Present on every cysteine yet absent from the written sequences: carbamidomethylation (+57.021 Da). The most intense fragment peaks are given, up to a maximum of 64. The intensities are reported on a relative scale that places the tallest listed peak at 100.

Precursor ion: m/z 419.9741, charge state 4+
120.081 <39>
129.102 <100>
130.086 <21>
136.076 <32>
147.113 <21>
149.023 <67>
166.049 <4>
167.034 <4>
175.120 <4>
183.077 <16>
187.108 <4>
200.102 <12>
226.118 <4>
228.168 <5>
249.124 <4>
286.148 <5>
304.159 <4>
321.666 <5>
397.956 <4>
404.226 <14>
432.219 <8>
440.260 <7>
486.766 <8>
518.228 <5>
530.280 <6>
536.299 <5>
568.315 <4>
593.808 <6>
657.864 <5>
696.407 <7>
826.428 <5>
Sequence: AQYKDVFEKQHGVK 99%
PTMs: none
Monoisotopic mass: 1675.8682 Da
Error: -0.5 ppm
Cleavages seen: 9 of 13
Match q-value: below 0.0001
Taxon: Caulobacter vibrioides
Precursor neutral mass: 1675.867 Da
Residues the ladder does not order: A1-Q2, F7-E8, H11-V13
Peaks accounted for:
147.113  y(1)
440.260  y(4)
568.315  y(5)
696.407  y(6)
486.766  y(8)^2+
536.299  y(9)^2+
593.808  y(10)^2+
657.864  y(11)^2+
200.102  b(2)
129.102  y(1)-H2O
130.086  y(1)-NH3
228.168  y(2)-H2O
404.226  y(7)-H2O^2+
183.077  b(2)-NH3
120.081  imm F
136.076  imm Y

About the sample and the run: The biological source of the sample is Caulobacter vibrioides. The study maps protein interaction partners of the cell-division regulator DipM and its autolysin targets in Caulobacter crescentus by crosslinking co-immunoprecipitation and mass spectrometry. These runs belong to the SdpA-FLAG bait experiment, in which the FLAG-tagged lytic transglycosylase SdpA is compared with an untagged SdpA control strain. Conditions of this sample: strain: NA1000 derivative; material: cells; extract: anti-FLAG co-immunoprecipitation after formaldehyde crosslinking. Proteolysis was carried out with trypsin. Which instrument and fragmentation? Q Exactive Plus and HCD.